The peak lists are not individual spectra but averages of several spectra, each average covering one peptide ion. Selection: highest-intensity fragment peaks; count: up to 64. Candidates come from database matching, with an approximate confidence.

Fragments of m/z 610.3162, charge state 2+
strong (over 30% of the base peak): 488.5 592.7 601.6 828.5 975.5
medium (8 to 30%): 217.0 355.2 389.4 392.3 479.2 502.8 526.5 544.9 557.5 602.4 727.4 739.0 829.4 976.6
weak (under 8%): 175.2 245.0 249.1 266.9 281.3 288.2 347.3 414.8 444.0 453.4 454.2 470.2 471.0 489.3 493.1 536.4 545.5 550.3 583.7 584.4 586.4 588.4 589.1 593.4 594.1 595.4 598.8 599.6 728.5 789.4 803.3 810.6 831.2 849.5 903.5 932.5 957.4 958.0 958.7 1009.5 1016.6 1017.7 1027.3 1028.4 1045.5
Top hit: MLFTNSHTIR
Match probability: 99%
Calculated mass: 1218.6179 Da
Explained peaks:
mz,ion
175.2,y1
288.2,y2
389.4,y3
526.5,y4
727.4,y6
828.5,y7
975.5,y8
488.5,y8++
544.9,y9++
392.3,b3
932.5,b8
1045.5,b9
595.4,y5-H2O
355.2,y6-H2O++
810.6,y7-H2O
217.0,a2
601.6,prec-H2O++
728.5,y6 13C
829.4,y7 13C
976.6,y8 13C

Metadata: The sample originates from Escherichia coli. Fragmentation = CID. Low-resolution MS/MS; allow 0.5 m/z on fragment masses.